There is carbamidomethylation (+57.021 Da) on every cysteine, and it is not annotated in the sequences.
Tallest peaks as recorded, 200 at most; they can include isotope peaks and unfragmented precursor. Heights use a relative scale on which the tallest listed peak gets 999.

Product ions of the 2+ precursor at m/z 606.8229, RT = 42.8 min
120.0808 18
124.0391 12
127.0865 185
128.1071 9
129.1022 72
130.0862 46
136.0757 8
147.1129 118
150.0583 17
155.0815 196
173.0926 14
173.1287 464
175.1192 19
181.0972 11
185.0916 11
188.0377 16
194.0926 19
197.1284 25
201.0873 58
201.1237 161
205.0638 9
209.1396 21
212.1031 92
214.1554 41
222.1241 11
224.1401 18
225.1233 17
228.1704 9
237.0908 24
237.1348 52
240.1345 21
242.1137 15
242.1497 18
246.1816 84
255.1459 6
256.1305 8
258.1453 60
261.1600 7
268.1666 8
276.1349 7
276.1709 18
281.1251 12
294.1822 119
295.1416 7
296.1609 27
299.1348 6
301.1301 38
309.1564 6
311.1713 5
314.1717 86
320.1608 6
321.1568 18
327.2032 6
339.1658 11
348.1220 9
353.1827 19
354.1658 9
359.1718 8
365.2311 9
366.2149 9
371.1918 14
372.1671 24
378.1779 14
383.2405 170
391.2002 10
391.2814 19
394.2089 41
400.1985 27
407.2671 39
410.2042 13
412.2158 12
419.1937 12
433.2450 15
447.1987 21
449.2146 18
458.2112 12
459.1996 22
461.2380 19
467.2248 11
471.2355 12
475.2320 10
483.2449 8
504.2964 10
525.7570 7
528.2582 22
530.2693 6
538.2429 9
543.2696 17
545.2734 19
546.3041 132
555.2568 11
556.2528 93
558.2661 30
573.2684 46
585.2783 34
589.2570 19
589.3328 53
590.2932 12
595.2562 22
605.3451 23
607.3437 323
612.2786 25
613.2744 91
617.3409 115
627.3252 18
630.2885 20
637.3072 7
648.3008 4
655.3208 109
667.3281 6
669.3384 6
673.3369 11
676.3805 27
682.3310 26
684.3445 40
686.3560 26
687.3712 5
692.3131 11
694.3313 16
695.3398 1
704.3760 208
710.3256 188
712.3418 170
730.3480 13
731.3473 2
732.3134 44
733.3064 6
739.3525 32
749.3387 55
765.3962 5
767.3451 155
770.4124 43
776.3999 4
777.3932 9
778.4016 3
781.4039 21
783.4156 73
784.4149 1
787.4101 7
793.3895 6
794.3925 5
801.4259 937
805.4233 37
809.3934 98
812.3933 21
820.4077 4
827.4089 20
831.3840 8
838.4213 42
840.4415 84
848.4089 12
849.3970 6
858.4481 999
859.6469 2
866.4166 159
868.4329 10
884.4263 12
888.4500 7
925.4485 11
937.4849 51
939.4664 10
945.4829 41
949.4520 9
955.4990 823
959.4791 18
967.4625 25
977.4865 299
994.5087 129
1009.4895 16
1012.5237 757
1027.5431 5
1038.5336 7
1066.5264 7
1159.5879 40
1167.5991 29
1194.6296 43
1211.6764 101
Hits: {"SLGPGPSAYHVK": "almost certain, 99%"}
PTMs: none
Explained intensity: 65%
Bonds covered: 10 of 11
Order taken from the database: S1-L2
Annotation:
  858.4481 y8
  801.4259 y7
  955.4990 y9
  1012.5237 y10
  173.1287 a2
  704.3760 y6
  155.0815 internal-GP
  127.0865 internal-GP-CO
  383.2405 y3
  201.1237 b2
  546.3041 y4
  994.5087 y10-H2O
  147.1129 y1
  617.3409 y5
  655.3208 internal-PSAYHV
  556.2528 internal-PSAYH
  212.1031 internal-GPG
  246.1816 y2
  840.4415 y8-H2O
  783.4156 y7-H2O
  129.1022 y1-H2O
  258.1453 b3
  237.1348 internal-HV
  937.4849 y9-H2O
  573.2684 internal-PGPSAY
  130.0862 y1-NH3
  394.2089 b5-H2O
  301.1301 internal-YH
  400.1985 internal-YHV
  686.3560 y6-H2O
  967.4625 b10
  372.1671 internal-AYH
  459.1996 internal-SAYH
  240.1345 b3-H2O
  209.1396 internal-HV-CO
  812.3933 b9-H2O
  242.1137 internal-GPS
  410.2042 internal-PGPSA
  471.2355 internal-AYHV
  412.2158 b5
  419.1937 internal-PSAY
  339.1658 internal-PGPS
  185.0916 internal-PS
  475.2320 b10-H2O++
  939.4664 a10
  949.4520 b10-H2O
  228.1704 y2-H2O
  365.2311 y3-H2O
  366.2149 y3-NH3
  136.0757 imm(Y)
  268.1666 internal-LGP
  256.1305 internal-PSA
  1038.5336 a11
  1066.5264 b11
  309.1564 internal-GPGP
  784.4149 y7-H2O iso1

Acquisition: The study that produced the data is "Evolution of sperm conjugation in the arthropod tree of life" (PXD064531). Conditions of this sample: organism: Cuerna striata; material: spermatostyles (pooled from several males); extract: SDS-PAGE gel slice, in-gel tryptic digest; fraction: gel slice 2. The proteins had been digested by trypsin. Acquisition instrument: Orbitrap Fusion Lumos.